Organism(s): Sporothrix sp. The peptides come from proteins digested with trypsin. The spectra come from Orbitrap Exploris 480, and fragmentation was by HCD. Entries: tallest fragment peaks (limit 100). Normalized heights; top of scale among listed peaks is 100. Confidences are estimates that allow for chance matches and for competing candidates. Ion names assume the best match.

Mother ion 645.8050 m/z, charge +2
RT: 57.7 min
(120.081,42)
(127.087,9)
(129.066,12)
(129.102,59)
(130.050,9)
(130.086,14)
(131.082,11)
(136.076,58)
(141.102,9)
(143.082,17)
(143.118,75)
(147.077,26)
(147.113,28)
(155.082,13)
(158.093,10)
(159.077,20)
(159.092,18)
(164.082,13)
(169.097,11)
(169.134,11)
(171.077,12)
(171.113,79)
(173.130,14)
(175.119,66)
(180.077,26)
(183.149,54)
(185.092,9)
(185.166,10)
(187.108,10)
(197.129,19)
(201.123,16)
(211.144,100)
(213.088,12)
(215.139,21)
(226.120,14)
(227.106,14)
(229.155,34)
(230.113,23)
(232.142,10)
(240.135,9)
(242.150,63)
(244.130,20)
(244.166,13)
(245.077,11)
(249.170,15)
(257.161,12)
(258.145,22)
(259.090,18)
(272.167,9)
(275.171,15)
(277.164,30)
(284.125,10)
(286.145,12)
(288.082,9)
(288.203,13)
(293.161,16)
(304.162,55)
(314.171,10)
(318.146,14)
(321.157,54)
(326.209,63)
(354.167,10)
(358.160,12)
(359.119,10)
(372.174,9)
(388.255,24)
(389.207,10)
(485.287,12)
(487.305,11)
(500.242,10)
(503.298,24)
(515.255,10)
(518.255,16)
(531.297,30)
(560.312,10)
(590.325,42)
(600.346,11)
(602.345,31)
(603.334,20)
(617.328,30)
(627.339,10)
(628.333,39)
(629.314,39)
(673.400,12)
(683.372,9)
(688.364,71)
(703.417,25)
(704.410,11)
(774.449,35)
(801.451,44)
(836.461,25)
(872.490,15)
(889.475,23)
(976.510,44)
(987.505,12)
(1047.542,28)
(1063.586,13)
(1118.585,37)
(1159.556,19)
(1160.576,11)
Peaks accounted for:
- y1 +R, 175.119
- y2 +E, 304.162
- y4 +VD, 518.255
- y5 +V, 617.328
- y6 +A, 688.364
- y7 +L, 801.451
- y8 +A, 872.490
- y9 +D, 987.505
- y11 +GD, 1159.556
- y1-NH3, 158.093
- y4-H2O, 500.242
Best candidate: MGDDALAVVDER
Conf.: 0.90
Modifications: none; Theoretical neutral mass: 1289.5922 Da; Precursor mass error: +2.5 ppm; Matched intensity: 15%; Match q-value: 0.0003; Precursor neutral mass: 1289.595 Da
Probable second peptide in the scan: AVAASDALSSIAGR, 2+, precursor 644.85. Ions: b2 171.113, y2 232.142, b3 242.150, y5 503.298, y6 590.325, y8 774.449, y9 889.475, y10 976.510, y11 1047.542, y12 1118.585